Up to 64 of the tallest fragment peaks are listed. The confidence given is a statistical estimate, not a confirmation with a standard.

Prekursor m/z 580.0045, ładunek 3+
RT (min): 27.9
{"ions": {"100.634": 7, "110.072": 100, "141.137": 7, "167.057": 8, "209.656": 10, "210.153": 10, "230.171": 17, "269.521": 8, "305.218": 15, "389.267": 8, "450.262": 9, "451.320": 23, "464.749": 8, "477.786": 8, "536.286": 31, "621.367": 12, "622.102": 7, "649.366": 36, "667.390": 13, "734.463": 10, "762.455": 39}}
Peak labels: y1 at 451.320, y3 at 667.390, b2 at 536.286, b3 at 649.366, b4 at 762.455, b5²⁺ at 450.262, a3 at 621.367, a4 at 734.463, immonium H at 110.072, tag ion at 305.218
Candidate sequences:
  (tmtpro)-AC(cam)LIHTASEK(tmtpro), good
Calculated mass: 1736.9740 Da
Source protein: Zinc transporter ZIP6 (Slc39a6, Q8C145)
Organism: Mus musculus
Neutral mass: 1736.992 Da
Stretches of unproven order: A1-C2, T6-A7, S8-E9

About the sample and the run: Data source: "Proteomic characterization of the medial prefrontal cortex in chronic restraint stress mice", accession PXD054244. The sample derives from Mus musculus. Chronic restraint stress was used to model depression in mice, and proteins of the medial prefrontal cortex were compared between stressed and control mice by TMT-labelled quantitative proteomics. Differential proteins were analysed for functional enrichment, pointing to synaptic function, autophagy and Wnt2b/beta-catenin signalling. The sample: material: medial prefrontal cortex. Peptides were produced with trypsin as the protease. Recorded on Orbitrap Fusion Lumos.